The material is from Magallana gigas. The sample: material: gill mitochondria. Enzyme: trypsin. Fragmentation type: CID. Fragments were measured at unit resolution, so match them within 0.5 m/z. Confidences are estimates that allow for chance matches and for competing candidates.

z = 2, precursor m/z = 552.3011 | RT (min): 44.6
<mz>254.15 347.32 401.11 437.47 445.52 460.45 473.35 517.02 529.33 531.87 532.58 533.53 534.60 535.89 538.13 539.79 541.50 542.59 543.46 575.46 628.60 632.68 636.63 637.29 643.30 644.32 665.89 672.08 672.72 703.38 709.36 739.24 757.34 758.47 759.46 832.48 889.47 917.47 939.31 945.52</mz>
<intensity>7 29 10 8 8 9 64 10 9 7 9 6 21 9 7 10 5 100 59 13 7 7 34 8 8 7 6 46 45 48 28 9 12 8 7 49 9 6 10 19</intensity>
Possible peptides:
1. ASLEQDLSIK (99%)
Modified residues: none
Formula: C47H82N12O18
Precursor error: +0.6 ppm
Matched intensity: 36%
Neutral mass: 1102.588 Da
Residues whose order the peaks leave open: S8-K10
Fragment matches: b3-H2O at 254.15; y3 at 347.32; b4 at 401.11; y4 at 460.45; y8²⁺ at 473.35; y9²⁺ at 517.02; b5 at 529.33; y5 at 575.46; y6 at 703.38; b7 at 757.34; y7 at 832.48; y8 at 945.52